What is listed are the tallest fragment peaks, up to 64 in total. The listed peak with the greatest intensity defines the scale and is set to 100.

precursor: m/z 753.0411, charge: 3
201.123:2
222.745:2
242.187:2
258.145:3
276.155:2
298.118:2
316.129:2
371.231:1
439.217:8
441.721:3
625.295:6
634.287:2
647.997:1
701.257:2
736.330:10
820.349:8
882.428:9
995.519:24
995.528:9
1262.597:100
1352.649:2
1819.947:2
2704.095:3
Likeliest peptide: GPVREDDILC[+57.0215]LLESEREAR (60%) or anything else (40%)
Peak identities:
201.123:2 = ?
222.745:2 = ?
242.187:2 = ?
258.145:3 = ?
276.155:2 = ?
298.118:2 = ?
316.129:2 = ?
371.231:1 = ?
439.217:8 = ?
441.721:3 = b8(2+)
625.295:6 = ?
634.287:2 = ?
647.997:1 = ?
701.257:2 = ?
736.330:10 = ?
820.349:8 = ?
882.428:9 = b8
995.519:24 = b9
995.528:9 = ?
1262.597:100 = y10
1352.649:2 = ?
1819.947:2 = ?
2704.095:3 = ?

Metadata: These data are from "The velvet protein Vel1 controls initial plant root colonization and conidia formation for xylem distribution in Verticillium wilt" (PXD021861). The sample was sourced from Verticillium dahliae JR2. Recorded for this sample: strain: JR2; material: mycelium; medium: potato dextrose medium; time: 72 h growth; extract: GFP-Trap affinity pull-down. The enzyme used for digestion was trypsin. Instrument | Q Exactive HF. Note that fragments of known charge are reported as if singly charged.